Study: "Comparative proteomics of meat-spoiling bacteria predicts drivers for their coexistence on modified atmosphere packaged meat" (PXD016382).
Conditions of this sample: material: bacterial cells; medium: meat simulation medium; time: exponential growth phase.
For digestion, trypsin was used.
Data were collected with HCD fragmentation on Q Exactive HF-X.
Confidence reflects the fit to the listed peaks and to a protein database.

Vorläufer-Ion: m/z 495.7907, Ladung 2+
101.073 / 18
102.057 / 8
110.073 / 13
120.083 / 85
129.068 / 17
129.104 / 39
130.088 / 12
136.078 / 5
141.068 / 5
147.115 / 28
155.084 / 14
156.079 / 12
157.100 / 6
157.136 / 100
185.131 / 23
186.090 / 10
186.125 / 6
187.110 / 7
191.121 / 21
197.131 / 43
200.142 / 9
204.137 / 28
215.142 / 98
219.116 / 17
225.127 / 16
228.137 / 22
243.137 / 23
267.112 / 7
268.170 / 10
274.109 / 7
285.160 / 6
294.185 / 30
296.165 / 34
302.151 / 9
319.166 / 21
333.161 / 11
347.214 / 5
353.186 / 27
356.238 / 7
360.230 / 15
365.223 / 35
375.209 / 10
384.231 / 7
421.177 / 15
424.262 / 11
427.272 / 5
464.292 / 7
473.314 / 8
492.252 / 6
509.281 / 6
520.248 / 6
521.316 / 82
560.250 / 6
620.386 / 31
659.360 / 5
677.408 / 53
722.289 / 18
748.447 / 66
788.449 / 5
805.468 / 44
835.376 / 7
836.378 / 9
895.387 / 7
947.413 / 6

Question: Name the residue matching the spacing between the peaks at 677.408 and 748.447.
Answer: Taking the difference yields 71.039, in agreement with alanine (A), residue mass 71.037.

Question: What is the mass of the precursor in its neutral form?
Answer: First m/z − 1.00728, then × 2: 989.567 Da.

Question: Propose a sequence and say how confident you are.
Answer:
1. ELAGVGVAFK: 99%

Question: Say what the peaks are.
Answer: 147.115 y1 | 294.185 y2 | 365.223 y3 | 464.292 y4 | 521.316 y5 | 620.386 y6 | 677.408 y7 | 748.447 y8 | 243.137 b2 | 129.104 y1-H2O | 130.088 y1-NH3 | 347.214 y3-H2O | 225.127 b2-H2O | 296.165 b3-H2O | 353.186 b4-H2O | 509.281 b6-H2O | 102.057 a1 | 215.142 a2 | 101.073 int(AG-CO) | 129.068 int(AG) | 157.100 int(GV) | 157.136 int(LA-CO) | 185.131 int(LA) | 191.121 int(AF-CO) | 219.116 int(AF) | 228.137 int(AGV) | 285.160 int(AGVG) | 375.209 int(GVAF) | 120.083 imm. F

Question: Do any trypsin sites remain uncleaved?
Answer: It has none.